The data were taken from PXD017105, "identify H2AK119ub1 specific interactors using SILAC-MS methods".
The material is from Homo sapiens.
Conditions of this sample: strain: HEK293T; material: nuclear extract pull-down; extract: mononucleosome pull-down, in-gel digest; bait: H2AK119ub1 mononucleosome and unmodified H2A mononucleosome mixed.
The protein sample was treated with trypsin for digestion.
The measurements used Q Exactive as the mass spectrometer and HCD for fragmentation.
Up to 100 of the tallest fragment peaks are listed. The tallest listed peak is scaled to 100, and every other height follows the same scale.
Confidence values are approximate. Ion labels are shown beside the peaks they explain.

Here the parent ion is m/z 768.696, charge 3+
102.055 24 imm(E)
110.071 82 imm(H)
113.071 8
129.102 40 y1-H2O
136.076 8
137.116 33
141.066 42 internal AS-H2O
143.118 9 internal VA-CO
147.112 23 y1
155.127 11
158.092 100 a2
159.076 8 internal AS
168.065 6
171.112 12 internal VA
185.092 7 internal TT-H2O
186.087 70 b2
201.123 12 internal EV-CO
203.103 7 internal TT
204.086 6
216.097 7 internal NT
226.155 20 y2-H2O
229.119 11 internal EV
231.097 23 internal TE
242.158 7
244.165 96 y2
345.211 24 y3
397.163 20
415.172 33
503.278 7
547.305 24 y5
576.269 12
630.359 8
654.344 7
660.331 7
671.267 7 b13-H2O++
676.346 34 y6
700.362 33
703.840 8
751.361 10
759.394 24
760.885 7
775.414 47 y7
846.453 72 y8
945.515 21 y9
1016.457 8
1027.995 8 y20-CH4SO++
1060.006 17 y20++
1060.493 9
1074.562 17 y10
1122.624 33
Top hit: NASM[+15.9949]NTQHGTATEVAVETTTPK
P(correct): 90%
Molecular formula: C93H154N28O38S | Monoisotopic mass: 2303.0700 Da | Bond coverage: 10 of 21 | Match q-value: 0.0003 | Protein match: Tyrosine-protein kinase BAZ1B (BAZ1B, Q9UIG0) | Position in protein: 964-985 | Taxon: Homo sapiens | Precursor neutral mass: 2303.066 Da